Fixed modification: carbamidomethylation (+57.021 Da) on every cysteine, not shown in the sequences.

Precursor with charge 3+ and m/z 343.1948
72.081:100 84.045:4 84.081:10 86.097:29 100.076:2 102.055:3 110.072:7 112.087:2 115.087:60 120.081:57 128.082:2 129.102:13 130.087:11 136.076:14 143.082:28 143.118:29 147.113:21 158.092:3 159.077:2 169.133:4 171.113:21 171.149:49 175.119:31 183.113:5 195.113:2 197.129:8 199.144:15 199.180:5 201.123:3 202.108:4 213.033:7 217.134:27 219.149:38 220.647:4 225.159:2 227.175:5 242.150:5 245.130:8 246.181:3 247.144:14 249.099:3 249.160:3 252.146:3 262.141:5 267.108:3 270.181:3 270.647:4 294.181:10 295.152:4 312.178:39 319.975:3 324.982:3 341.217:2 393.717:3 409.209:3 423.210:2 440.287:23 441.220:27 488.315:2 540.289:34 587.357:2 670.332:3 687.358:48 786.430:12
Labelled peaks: 175.119 -> y1; 312.178 -> y2; 441.220 -> y3; 540.289 -> y4; 270.647 -> y4²⁺; 687.358 -> y5; 786.430 -> y6; 393.717 -> y6²⁺; 143.082 -> b2; 242.150 -> b3; 341.217 -> b4; 587.357 -> b6; 158.092 -> y1-NH3; 295.152 -> y2-NH3; 423.210 -> y3-H2O; 670.332 -> y5-NH3; 115.087 -> a2; 143.118 -> internal AV-CO; 171.113 -> internal AV; 171.149 -> internal VV-CO; 199.144 -> internal VV; 219.149 -> internal VF-CO; 247.144 -> internal VF; 249.099 -> internal EH-H2O; 267.108 -> internal EH; 270.181 -> internal AVV; 72.081 -> immonium V; 84.045 -> immonium E-H2O; 102.055 -> immonium E; 110.072 -> immonium H; 112.087 -> immonium R-NH3; 120.081 -> immonium F
Suggested sequence: AAVVFVEHR [0.99]
PTMs: none; Elemental formula: C47H74N14O12; Theoretical neutral mass: 1026.5611 Da; Bond coverage: 7 of 8; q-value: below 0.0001; Protein match: Prolyl carboxy peptidase like protein 5 (pcp-5, P34676); Location: 107-115; Observed mass: 1026.563 Da

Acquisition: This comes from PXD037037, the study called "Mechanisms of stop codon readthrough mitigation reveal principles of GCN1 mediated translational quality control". Species listed for the study: Caenorhabditis elegans and Homo sapiens. The study examines how metazoan cells clear proteins made by stop codon readthrough into the 3′UTR, involving the BAG6 chaperone complex and the ribosome collision sensor GCN1. Proteomics covers affinity pull-downs (GFP-Trap interactome and mRNA pull-down of a YFP reporter) from C. elegans and samples from human HEK293 cells. The peptides result from digestion with trypsin. The instrument in this experiment was Q Exactive HF; ions were fragmented by HCD.